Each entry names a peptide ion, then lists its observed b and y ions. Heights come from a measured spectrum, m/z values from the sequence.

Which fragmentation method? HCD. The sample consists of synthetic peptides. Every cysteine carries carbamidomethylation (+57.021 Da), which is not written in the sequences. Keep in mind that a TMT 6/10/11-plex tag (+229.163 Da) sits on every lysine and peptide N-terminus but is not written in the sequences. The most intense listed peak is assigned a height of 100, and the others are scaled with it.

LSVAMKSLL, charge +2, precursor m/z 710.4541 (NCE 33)
245.186 4 = y2
343.254 54 = b1
430.286 28 = b2
529.355 27 = b3
544.849 47 = b6^2
588.365 57 = b7^2
600.392 21 = b4
644.907 100 = b8^2
689.476 16 = y4
731.432 13 = b5
820.516 15 = y5
891.553 28 = y6
990.622 13 = y7
1077.654 43 = y8

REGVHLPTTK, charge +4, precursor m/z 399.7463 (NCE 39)
270.159 3 = b5^3
286.671 5 = b3^2
336.206 10 = b4^2
338.216 4 = y4^2
376.276 26 = y1
386.271 2 = b1
404.238 6 = y9^3
404.735 100 = b5^2
461.277 15 = b6^2
477.323 35 = y2
572.335 2 = b3
578.371 22 = y3
671.404 10 = b4
675.424 7 = y4
808.463 5 = b5

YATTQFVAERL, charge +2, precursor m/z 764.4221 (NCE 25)
288.203 47 = y2
393.234 65 = b1
464.271 43 = b2
488.283 12 = y4
565.318 15 = b3
698.875 100 = b10^2
794.425 38 = b5
941.493 23 = b6
963.526 16 = y8
1040.561 40 = b7
1064.573 32 = y9
1111.599 25 = b8
1135.611 53 = y10
1240.641 30 = b9

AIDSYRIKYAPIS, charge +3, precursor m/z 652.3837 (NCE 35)
106.050 3 = y1
219.134 3 = y2
301.207 22 = b1
316.187 30 = y3
414.291 12 = b2
468.261 12 = b6^2
529.318 100 = b3
588.869 6 = y8^2
616.350 18 = b4
670.400 9 = y9^2
713.916 90 = y10^2
779.414 4 = b5
784.964 8 = b9^2
820.482 20 = b10^2
827.972 12 = y12^2
869.009 6 = b11^2

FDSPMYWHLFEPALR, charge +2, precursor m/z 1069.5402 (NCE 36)
175.119 37 = y1
377.239 18 = b1
456.293 88 = y4
492.266 100 = b2
579.298 29 = b3
647.300 15 = b8^2
703.842 7 = b9^2
732.404 12 = y6
807.391 22 = b5
841.897 9 = b11^2
845.488 21 = y7
970.454 30 = b6
982.547 18 = y8
1156.533 21 = b7
1168.626 14 = y9
1293.592 6 = b8
1331.690 7 = y10
1559.783 10 = y12
1646.815 9 = y13

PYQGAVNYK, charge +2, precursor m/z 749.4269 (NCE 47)
327.223 14 = b1
376.276 100 = y1
490.286 84 = b2
539.339 63 = y2
618.345 68 = b3
653.382 44 = y3
675.366 82 = b4
746.403 62 = b5
752.450 16 = y4
823.488 5 = y5
845.472 14 = b6
880.509 13 = y6
959.515 12 = b7